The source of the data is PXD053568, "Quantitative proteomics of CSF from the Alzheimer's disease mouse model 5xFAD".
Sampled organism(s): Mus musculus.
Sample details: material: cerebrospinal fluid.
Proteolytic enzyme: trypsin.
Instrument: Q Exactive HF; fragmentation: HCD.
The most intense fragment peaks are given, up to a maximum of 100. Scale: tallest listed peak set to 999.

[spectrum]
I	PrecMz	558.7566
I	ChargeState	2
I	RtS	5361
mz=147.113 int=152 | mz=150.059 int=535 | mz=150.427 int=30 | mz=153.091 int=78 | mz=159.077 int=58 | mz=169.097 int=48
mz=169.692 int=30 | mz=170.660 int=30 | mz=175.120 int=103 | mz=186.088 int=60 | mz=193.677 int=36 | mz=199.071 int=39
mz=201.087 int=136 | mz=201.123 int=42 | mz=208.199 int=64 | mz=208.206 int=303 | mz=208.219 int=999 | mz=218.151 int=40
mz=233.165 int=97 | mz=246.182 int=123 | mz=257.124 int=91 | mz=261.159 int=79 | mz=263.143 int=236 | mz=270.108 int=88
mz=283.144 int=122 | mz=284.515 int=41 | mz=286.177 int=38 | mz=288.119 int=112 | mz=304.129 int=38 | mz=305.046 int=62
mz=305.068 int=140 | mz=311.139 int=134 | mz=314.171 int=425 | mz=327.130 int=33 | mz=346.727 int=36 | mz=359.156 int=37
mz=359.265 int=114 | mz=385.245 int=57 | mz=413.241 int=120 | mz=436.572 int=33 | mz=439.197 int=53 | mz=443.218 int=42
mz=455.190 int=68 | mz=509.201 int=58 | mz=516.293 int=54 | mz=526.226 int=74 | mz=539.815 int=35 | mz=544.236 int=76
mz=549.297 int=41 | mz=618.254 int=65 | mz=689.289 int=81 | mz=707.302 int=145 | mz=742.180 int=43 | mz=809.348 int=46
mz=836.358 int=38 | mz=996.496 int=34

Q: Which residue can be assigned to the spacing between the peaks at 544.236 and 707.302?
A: gap=163.066; residue=tyrosine (Y); residue mass=163.063

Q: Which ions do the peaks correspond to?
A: {"y1": 150.06, "y2": 263.14, "b2": 159.08, "b3": 288.12, "b4": 359.16, "b6": 544.24, "b7": 707.30, "b3-18": 270.11, "b6-18": 526.23, "b7-18": 689.29, "b8-18": 836.36, "int(AGQ)": 257.12, "int(QYF)": 439.20}

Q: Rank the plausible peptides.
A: ASEAGQYFLM - firm

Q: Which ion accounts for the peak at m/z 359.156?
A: That's b4 at m/z 359.156, in other words the first 4 residues (ASEA), charge 1+.

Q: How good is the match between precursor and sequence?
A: m/z calculated: 558.7551. Resulting error: +2.6 ppm.

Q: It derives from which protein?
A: Macrophage colony-stimulating factor 1 receptor (Csf1r, P09581), residues 371 to 380.

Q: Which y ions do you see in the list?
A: y1 and y2.